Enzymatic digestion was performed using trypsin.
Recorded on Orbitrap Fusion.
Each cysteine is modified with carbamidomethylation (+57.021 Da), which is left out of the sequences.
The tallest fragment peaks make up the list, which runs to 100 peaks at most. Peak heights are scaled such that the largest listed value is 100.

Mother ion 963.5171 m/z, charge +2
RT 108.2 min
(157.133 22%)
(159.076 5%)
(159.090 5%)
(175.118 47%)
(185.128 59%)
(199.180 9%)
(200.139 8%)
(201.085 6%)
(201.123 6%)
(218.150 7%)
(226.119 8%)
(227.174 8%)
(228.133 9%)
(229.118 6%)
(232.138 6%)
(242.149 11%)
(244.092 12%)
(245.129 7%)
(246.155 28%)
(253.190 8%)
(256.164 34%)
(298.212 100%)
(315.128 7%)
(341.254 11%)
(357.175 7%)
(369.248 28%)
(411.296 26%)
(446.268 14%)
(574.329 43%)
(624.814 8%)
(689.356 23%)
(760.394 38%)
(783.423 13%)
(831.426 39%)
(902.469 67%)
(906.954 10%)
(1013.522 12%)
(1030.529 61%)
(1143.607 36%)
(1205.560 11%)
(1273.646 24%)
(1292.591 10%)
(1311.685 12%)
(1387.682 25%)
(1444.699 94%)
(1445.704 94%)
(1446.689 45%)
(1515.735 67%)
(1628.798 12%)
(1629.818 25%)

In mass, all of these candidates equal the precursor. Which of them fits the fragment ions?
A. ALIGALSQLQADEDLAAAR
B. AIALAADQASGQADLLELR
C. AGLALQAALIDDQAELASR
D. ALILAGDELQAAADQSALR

D. b and y ions matched in the spectrum: 6 for A, 4 for B, 3 for C and 16 for D.

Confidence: secure
Fragment assignments:
y1 +R 175.12
y4 +SAL 446.27
y5 +Q 574.33
y6 +D 689.36
y7 +A 760.39
y8 +A 831.43
y9 +A 902.47
y10 +Q 1030.53
y11 +L 1143.61
y13 +DE 1387.68
y14 +G 1444.70
y15 +A 1515.74
b2 +AL 185.13
b3 +I 298.21
b4 +L 411.30
b8 783.42
a2 157.13
int SA 159.08
int LI-CO 199.18
int LI 227.17
int LQ 242.15
int DQ 244.09
int ADQ 315.13
int LAGD 357.18
y14 iso1 1445.70